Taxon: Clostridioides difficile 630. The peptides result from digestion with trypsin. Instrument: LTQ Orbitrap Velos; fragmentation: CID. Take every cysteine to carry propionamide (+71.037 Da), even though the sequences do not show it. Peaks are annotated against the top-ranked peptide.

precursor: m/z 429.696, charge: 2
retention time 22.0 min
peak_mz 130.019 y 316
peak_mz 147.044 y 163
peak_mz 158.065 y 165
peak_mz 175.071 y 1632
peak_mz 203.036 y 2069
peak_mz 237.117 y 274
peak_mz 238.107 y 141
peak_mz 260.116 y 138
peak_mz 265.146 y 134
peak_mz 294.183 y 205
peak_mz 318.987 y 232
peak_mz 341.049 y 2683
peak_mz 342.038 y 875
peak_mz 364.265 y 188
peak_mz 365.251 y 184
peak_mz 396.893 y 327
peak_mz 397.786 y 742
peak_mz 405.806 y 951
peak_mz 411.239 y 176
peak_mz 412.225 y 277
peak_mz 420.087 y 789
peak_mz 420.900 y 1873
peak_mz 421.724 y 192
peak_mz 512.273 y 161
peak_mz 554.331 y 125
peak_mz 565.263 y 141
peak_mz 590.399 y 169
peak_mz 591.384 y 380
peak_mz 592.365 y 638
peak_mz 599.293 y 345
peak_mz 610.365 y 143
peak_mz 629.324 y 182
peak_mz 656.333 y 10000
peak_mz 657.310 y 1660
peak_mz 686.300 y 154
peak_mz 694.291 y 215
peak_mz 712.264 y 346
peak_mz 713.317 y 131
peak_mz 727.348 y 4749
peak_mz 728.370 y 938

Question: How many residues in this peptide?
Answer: Residues: 8.

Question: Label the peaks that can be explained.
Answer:
294.18 → y2 +FK
512.27 → y4 +M(+15.99)A
599.29 → y5 +S
656.33 → y6 +G
727.35 → y7 +A
260.12 → b3 +MAG
712.26 → b7
694.29 → b7-H2O

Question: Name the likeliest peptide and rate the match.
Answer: MAGSM(+15.99)AFK 99%

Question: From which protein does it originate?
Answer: Elongation factor G (fusA, Q18CF4), residues 581 to 588.

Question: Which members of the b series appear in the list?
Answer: b3 and b7.

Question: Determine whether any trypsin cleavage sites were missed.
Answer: None present.

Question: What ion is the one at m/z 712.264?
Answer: The m/z 712.264 peak is b7, meaning the first 7 residues (MAGSMAF), charge 1+.